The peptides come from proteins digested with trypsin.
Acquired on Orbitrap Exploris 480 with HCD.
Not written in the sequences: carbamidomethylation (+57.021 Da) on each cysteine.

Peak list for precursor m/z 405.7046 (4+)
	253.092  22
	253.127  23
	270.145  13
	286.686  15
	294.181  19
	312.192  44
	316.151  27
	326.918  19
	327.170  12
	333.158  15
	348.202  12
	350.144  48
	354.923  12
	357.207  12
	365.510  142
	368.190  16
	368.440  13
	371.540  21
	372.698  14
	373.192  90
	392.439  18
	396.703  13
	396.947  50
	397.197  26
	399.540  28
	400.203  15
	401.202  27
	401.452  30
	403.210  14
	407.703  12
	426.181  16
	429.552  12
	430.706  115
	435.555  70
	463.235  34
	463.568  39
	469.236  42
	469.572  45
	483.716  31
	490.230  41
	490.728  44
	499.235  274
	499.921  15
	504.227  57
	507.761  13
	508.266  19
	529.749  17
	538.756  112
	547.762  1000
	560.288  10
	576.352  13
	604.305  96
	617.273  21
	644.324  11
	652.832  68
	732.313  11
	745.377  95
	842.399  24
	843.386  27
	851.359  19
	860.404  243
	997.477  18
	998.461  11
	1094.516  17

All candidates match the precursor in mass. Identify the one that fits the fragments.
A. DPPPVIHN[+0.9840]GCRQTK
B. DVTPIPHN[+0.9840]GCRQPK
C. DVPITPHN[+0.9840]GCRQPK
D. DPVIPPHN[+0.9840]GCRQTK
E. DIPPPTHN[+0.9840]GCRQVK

B (DVTPIPHN[+0.9840]GCRQPK). A count of matched b and y ions gives 0 for A, 14 for B, 11 for C, 0 for D and 0 for E.

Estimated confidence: secure, 99%
Assignments:
int(HN[+0.9840]) 253.092
int(TPI-H2O) 294.181
int(TPI) 312.192
b3 316.151
y11++++ 326.918
y11++++ 13C 327.170
y8+++ 333.158
int(IPH) 348.202
int(PHN[+0.9840]) 350.144
y9+++ 365.510
y6++ 373.192
parent-H2O++++ 401.202
parent-NH3++++ 401.452
y7++ 430.706
y11+++ 435.555
y12+++ 469.236
y12+++ 13C 469.572
y8++ 499.235
y9++ 547.762
y10++ 604.305
y11++ 652.832
y6 745.377
y7-NH3 843.386
y7 860.404
y9 1094.516